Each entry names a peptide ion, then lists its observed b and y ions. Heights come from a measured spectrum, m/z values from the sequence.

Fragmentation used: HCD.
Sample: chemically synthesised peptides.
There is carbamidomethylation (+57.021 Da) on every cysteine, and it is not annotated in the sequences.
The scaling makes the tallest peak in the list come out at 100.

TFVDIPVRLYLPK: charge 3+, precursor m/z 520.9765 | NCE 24
147.113 1 y1
244.166 3 y2
249.123 23 b2
348.192 3 b3
357.250 1 y3
463.219 1 b4
493.313 5 y8^2
521.308 49 b9^2
549.855 11 y9^2
607.369 25 y10^2
656.903 100 y11^2
659.382 1 b11^2
730.437 7 y12^2
985.619 1 y8

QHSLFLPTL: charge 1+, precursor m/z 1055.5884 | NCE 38
266.125 100 b2
330.202 30 y3
353.157 75 b3
613.309 35 b5

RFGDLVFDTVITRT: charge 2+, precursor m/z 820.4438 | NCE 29
120.066 1 y1
276.167 3 y2
304.177 2 b2
361.198 3 b3
377.214 3 y3
475.740 1 b8^2
476.225 100 b4
490.298 3 y4
526.264 6 b9^2
575.798 2 b10^2
589.367 5 y5
682.864 2 b12^2
688.378 7 b6
690.414 85 y6
760.915 36 b13^2
805.441 4 y7
835.446 5 b7
950.473 60 b8
952.510 5 y8
1150.589 11 b10
1164.662 46 y10
1263.673 8 b11
1279.689 1 y11
1336.711 4 y12
1364.721 2 b12
1483.779 7 y13

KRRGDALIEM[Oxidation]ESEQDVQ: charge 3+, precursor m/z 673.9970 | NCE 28
147.076 61 y1
246.145 10 y2
307.180 1 b5^2
361.172 1 y3
399.241 2 b7^2
441.304 1 b3
455.783 7 b8^2
489.230 1 y4
520.304 4 b9^2
593.822 4 b10^2
613.353 2 b5
658.343 8 b11^2
701.859 4 b12^2
766.380 13 b13^2
830.410 12 b14^2
887.923 100 b15^2
937.457 39 b16^2